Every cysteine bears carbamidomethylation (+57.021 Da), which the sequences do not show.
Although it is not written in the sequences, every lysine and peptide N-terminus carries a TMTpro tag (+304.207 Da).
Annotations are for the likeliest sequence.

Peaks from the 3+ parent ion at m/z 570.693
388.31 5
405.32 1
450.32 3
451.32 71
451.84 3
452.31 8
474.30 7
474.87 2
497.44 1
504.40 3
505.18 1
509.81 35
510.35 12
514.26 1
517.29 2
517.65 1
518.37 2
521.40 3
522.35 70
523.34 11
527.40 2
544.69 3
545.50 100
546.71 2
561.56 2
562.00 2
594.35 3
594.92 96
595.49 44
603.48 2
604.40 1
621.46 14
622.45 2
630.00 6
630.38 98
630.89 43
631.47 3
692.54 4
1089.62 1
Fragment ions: 545.50 = b8²⁺; 630.38 = b10²⁺; 594.92 = b9²⁺; 451.32 = y1; 522.35 = y2; 509.81 = b7²⁺; 621.46 = y3; 523.34 = y2 iso1; 474.30 = b6²⁺; 692.54 = y4; 504.40 = y2-H2O; 622.45 = y3 iso1
Candidates:
1. LVSTELAAVAK [95%]
Modified residues: only the fixed ones
Elemental formula: C65[13C]14H138N14[15N]4O22
Calculated mass: 1709.0584 Da
Bonds covered: 5 of 10
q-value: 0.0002
Protein's organism: Streptomyces formicae

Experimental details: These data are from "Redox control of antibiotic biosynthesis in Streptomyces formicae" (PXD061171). Biological source: Streptomyces formicae. Experimental condition: material: whole-cell biomass; medium: SFM agar; time: 5 days growth. Proteolysis: trypsin. Fragmentation: CID; instrument: Orbitrap Eclipse. Low-resolution MS/MS; allow 0.5 m/z on fragment masses.